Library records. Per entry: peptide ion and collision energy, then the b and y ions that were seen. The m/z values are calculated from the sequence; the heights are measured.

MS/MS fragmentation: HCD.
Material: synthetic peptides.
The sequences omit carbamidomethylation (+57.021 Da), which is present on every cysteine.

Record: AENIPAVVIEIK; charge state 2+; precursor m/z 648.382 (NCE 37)
147.113 12 y1
201.087 84 b2
260.197 14 y2
315.130 100 b3
389.239 10 y3
428.214 6 b4
434.779 6 y8 2+
502.324 23 y4
601.392 14 y5
700.460 8 y6
771.497 6 y7
868.550 62 y8
981.634 2 y9
1095.677 2 y10

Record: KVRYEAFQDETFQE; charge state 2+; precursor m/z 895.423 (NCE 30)
148.060 7 y1
276.119 78 y2
384.272 18 b3
423.187 41 y3
447.745 5 b7 2+
511.775 17 b8 2+
524.235 8 y4
547.335 7 b4
569.288 52 b9 2+
633.809 54 b10 2+
676.378 47 b5
684.333 100 b11 2+
747.415 39 b6
757.867 53 b12 2+
768.305 8 y6
821.897 86 b13 2+
894.483 54 b7
1022.542 58 b8
1137.569 62 b9
1266.611 46 b10
1367.659 27 b11
1514.727 18 b12

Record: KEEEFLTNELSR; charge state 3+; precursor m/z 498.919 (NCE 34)
175.119 100 y1
258.145 5 b2
262.151 27 y2
309.664 2 y5 2+
360.188 3 y6 2+
375.235 36 y3
387.187 4 b3
439.219 4 b7 2+
504.278 28 y4
516.230 18 b4
618.321 45 y5
663.298 38 b5
719.368 35 y6
776.383 15 b6
832.452 3 y7